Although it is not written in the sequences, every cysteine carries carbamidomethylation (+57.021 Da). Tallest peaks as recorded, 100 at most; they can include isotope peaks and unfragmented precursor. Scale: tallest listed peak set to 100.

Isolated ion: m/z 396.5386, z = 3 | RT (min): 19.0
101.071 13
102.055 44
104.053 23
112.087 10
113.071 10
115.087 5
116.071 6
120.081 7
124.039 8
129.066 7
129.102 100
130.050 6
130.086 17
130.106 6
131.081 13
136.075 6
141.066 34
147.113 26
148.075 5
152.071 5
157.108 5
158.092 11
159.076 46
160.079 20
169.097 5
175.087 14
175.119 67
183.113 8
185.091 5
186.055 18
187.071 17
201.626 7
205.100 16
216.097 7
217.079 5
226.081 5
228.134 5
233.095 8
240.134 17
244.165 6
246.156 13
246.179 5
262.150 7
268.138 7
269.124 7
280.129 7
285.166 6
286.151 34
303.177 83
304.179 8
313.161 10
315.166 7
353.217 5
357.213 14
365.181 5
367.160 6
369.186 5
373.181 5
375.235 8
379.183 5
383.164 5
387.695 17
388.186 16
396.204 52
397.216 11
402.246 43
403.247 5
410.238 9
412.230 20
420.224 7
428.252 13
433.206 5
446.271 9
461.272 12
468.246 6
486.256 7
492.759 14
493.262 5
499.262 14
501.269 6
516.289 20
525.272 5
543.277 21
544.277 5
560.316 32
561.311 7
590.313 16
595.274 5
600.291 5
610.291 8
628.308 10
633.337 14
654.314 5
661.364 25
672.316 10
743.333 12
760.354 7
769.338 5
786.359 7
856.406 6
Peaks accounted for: y1 (175.119); y2 (303.177); y3 (402.246); y3^2 (201.626); y4 (516.289); y6 (760.354); y8^2 (501.269); b2 (187.071); b3 (315.166); b4 (428.252); b5 (543.277); b6 (672.316); b7 (786.359); y1-H2O (157.108); y1-NH3 (158.092); y2-H2O (285.166); y2-NH3 (286.151); y4-NH3 (499.262); y5-NH3 (628.308); y6-NH3 (743.333); y7-NH3 (856.406); y8-NH3^2 (492.759); b4-H2O (410.238); b5-H2O (525.272); b6-H2O (654.314); b7-NH3 (769.338); a2 (159.076); int. KID (357.213); int. EKID (486.256); Q immonium (101.071); E immonium (102.055); R-NH3 immonium (112.087); y2 iso1 (304.179); y3 iso1 (403.247); y8-NH3^2 iso1 (493.262); b5 iso1 (544.277)
Top candidate: GEKIDENVQR, probability 99%
PTMs: none
Chemical formula: C48H82N16O19
Monoisotopic mass: 1186.5942 Da
Precursor mass error: -0.2 ppm
Intensity explained: 43%
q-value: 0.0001
Source protein: non-specific serine/threonine protein kinase (Mp_1g24460, A0AAF6ATU4)
Location: 46-55
Organism: Marchantia polymorpha
Residues whose order the peaks leave open: G1-E2

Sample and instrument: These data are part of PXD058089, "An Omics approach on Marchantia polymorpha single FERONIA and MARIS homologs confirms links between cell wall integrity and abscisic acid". Taxon: Marchantia polymorpha. The sample: run type: fraction series; material: thallus with rhizoids; pooled conditions: Tak-1, Tak-2, Mpfer-1, Mpmri-1; extract: strong cation exchange fractionation; fraction: SCX fraction 7. Proteins were digested with trypsin. Spectra were acquired by HCD fragmentation; the instrument was Q Exactive Plus.